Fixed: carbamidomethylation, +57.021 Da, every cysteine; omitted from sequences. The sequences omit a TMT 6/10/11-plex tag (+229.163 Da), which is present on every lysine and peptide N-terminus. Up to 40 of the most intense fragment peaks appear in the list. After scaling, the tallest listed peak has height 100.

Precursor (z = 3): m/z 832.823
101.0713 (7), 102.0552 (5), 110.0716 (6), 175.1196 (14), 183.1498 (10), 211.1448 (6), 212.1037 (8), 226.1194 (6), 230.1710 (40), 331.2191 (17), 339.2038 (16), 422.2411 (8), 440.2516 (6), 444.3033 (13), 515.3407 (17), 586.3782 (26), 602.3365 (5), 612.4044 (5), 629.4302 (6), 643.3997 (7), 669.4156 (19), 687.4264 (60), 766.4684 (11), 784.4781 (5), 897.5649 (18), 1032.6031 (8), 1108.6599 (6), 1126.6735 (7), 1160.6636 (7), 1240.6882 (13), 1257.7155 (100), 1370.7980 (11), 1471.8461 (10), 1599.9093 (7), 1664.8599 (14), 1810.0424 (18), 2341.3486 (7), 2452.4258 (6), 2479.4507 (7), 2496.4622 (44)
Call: TIAATPIQTLPQSQSTPKR - 99%
Formula: C104[13C]8H192N28[15N]2O33
Bonds covered: 14 of 18
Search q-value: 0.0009
Taxon: Homo sapiens
Measured neutral mass: 2495.447 Da
Order not fixed by the main ion series: S13-T16, P17-K18
Annotated peaks: 101.0713 = immonium Q, 175.1196 = y1, 183.1498 = int PI-CO, 211.1448 = int PI, 226.1194 = int PQ, 230.1710 = cleaved tag, 331.2191 = b1, 339.2038 = int PIQ, 440.2516 = int TPIQ, 444.3033 = b2, 515.3407 = b3, 586.3782 = b4, 612.4044 = y3-NH3, 629.4302 = y3, 643.3997 = int STPK, 669.4156 = b5-H2O, 687.4264 = b5, 766.4684 = b6-H2O, 784.4781 = b6, 897.5649 = b7, 1032.6031 = y7, 1108.6599 = b9-H2O, 1126.6735 = b9, 1160.6636 = y8, 1240.6882 = y9-NH3, 1257.7155 = y9, 1370.7980 = y10, 1471.8461 = y11, 1599.9093 = y12, 1810.0424 = y14, 2496.4622 = p

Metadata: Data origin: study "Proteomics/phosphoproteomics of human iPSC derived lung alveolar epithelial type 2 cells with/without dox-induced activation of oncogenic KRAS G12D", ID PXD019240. Organism: Homo sapiens. The sample: strain: iPSC line with NKX2-1 GFP and SFTPC tdTomato reporters; material: iPSC-derived alveolar epithelial type 2 cells; genotype: doxycycline-inducible KRAS G12D in AAVS1; extract: whole proteome; tmt mix: doxycycline vs vehicle. The protease used was trypsin. Which instrument? Q Exactive HF-X. Where isotope peaks gave a fragment's charge, it was converted to its singly charged m/z.